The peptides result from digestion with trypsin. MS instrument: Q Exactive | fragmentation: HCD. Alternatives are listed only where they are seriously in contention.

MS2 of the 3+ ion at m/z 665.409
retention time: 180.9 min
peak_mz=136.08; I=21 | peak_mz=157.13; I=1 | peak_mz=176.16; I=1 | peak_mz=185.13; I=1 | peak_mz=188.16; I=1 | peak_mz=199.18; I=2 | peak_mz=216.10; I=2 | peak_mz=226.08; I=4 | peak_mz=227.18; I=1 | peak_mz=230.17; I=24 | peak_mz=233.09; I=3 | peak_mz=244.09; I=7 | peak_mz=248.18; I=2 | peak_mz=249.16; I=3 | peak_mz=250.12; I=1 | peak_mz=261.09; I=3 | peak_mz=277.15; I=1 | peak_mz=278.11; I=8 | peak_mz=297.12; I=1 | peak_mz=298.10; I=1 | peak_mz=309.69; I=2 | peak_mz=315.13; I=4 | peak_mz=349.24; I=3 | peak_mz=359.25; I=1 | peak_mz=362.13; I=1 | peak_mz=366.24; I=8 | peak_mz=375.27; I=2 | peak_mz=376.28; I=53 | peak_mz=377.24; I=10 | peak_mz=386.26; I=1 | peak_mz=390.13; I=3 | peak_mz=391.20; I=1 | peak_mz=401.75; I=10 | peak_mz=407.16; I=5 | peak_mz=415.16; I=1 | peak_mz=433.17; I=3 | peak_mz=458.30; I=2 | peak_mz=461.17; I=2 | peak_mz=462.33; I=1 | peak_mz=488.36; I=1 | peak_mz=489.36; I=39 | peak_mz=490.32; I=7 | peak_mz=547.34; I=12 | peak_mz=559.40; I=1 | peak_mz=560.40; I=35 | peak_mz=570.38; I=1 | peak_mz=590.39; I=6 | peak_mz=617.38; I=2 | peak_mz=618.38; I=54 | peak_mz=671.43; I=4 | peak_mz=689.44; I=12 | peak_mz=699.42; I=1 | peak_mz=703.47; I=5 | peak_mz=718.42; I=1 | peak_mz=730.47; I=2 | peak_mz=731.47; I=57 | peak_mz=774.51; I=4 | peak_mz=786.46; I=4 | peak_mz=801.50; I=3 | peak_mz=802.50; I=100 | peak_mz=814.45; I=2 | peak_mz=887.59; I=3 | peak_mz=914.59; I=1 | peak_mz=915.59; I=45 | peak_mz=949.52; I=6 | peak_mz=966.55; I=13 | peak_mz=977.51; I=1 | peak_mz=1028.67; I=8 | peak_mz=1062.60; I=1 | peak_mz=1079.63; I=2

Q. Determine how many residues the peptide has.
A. Residue count: 14.

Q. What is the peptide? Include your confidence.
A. [TMT6plex]-FLGALALIYNEALK[TMT6plex] (0.99)

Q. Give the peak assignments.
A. {"376.28": "y1 +K[TMT6plex]", "489.36": "y2 +L", "560.40": "y3 +A", "689.44": "y4 +E", "966.55": "y6 +YN", "1079.63": "y7 +I", "377.24": "b1 +[TMT6plex]-F", "490.32": "b2 +L", "547.34": "b3 +G", "618.38": "b4 +A", "731.47": "b5 +L", "802.50": "b6 +A", "915.59": "b7 +L", "1028.67": "b8 +I", "359.25": "y1-NH3", "671.43": "y4-H2O", "786.46": "y5-NH3", "949.52": "y6-NH3", "1062.60": "y7-NH3", "349.24": "a1", "462.33": "a2", "590.39": "a4", "703.47": "a5", "774.51": "a6", "887.59": "a7", "157.13": "internal AL-CO", "185.13": "internal AL", "199.18": "internal LI-CO", "216.10": "internal NE-CO", "226.08": "internal NE-H2O", "227.18": "internal LI", "244.09": "internal NE", "249.16": "internal IY-CO", "250.12": "internal YN-CO", "277.15": "internal IY", "278.11": "internal YN", "297.12": "internal NEA-H2O", "315.13": "internal NEA", "391.20": "internal IYN", "407.16": "internal YNE", "136.08": "imm. Y", "230.17": "whole tag"}

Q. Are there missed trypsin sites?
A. No site was missed.

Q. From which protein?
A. Protein S100-A6 (S100A6, P06703), residues 76 to 89.

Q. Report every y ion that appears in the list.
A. y1, y2, y3, y4, y6 and y7.

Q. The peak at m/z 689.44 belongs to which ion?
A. mz=689.44; ion=y4; description=the last 4 residues (EALK), charge 1+